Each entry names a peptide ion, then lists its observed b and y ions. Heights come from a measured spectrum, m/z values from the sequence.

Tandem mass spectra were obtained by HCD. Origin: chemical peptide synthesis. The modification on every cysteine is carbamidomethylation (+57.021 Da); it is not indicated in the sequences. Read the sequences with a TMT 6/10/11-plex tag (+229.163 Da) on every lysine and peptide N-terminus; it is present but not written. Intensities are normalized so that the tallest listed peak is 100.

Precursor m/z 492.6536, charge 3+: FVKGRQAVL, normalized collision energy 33
#1 132.10   50 = y1
#2 231.17   33 = y2
#3 377.24   33 = b1
#4 417.29   50 = b3(2+)
#5 445.80   33 = b4(2+)
#6 500.83   33 = y7(2+)
#7 523.85   100 = b5(2+)
#8 550.36   67 = y8(2+)
#9 623.40   33 = b7(2+)
#10 672.93   17 = b8(2+)

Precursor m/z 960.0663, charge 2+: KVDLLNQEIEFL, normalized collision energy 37
#1 132.10   11 = y1
#2 279.17   26 = y2
#3 571.37   61 = b6(2+)
#4 587.43   18 = b1
#5 635.40   73 = b7(2+)
#6 699.92   100 = b8(2+)
#7 756.46   11 = b9(2+)
#8 801.52   27 = b3
#9 820.98   8 = b10(2+)
#10 914.61   11 = b4
#11 1027.69   11 = b5
#12 1141.73   11 = b6
#13 1269.79   3 = b7

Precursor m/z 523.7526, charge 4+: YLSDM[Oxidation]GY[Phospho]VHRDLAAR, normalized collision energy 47
#1 175.12   59 = y1
#2 246.16   8 = y2
#3 317.19   13 = y3
#4 351.21   11 = y6(2+)
#5 393.23   100 = b1
#6 419.74   21 = y7(2+)
#7 430.28   36 = y4
#8 469.27   16 = y8(2+)
#9 506.32   32 = b2
#10 545.30   20 = y5
#11 590.78   5 = y9(2+)
#12 593.35   14 = b3
#13 619.30   11 = y10(2+)
#14 708.38   32 = b4

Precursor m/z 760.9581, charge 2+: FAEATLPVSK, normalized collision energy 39
#1 376.28   16 = y1
#2 377.24   28 = b1
#3 448.28   19 = b2
#4 463.31   31 = y2
#5 562.38   5 = y3
#6 577.32   37 = b3
#7 648.36   27 = b4
#8 659.43   100 = y4
#9 749.40   50 = b5
#10 772.51   15 = y5
#11 862.49   33 = b6
#12 873.56   11 = y6
#13 944.60   9 = y7
#14 959.54   2 = b7
#15 1058.61   4 = b8
#16 1073.64   6 = y8
#17 1144.68   8 = y9

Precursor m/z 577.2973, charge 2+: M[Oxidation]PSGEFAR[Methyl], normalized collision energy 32
#1 189.13   53 = y1
#2 260.17   2 = y2
#3 377.21   59 = b1
#4 389.20   4 = y7(2+)
#5 407.24   26 = y3
#6 536.28   13 = y4
#7 561.29   5 = b3
#8 593.30   9 = y5
#9 618.31   3 = b4
#10 680.34   2 = y6
#11 747.35   21 = b5
#12 777.39   100 = y7
#13 894.42   8 = b6
#14 965.46   18 = b7

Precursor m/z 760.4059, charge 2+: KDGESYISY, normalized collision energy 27
#1 182.08   2 = y1
#2 269.11   8 = y2
#3 444.76   8 = b4(2+)
#4 488.28   11 = b5(2+)
#5 569.81   63 = b6(2+)
#6 587.43   2 = b1
#7 626.35   100 = b7(2+)
#8 669.87   53 = b8(2+)
#9 702.46   6 = b2
#10 888.52   3 = b4
#11 975.55   3 = b5
#12 1138.61   9 = b6
#13 1251.70   6 = b7

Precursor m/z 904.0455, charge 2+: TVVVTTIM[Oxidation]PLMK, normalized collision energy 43
#1 331.22   73 = b1
#2 376.28   60 = y1
#3 430.29   100 = b2
#4 507.32   30 = y2
#5 529.35   92 = b3
#6 620.40   5 = y3
#7 628.42   49 = b4
#8 717.45   48 = y4
#9 729.47   22 = b5
#10 830.52   15 = b6
#11 943.60   3 = b7

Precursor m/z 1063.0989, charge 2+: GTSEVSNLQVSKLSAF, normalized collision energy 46
#1 166.09   2 = y1
#2 287.19   24 = b1
#3 388.24   26 = b2
#4 475.27   29 = b3
#5 604.31   100 = b4
#6 703.38   29 = b5
#7 790.41   19 = b6
#8 794.50   4 = y5
#9 881.53   4 = y6
#10 904.46   38 = b7
#11 1017.54   13 = b8
#12 1145.60   9 = b9
#13 1244.67   2 = b10

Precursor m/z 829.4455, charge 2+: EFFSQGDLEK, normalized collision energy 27
#1 359.21   63 = b1
#2 376.28   62 = y1
#3 505.32   24 = y2
#4 506.28   49 = b2
#5 618.40   100 = y3
#6 653.35   49 = b3
#7 733.43   13 = y4
#8 740.38   25 = b4
#9 790.45   52 = y5
#10 868.44   32 = b5
#11 918.51   18 = y6
#12 925.46   10 = b6
#13 1005.54   60 = y7
#14 1040.49   99 = b7
#15 1152.61   40 = y8
#16 1153.57   26 = b8
#17 1282.62   39 = b9
#18 1299.68   51 = y9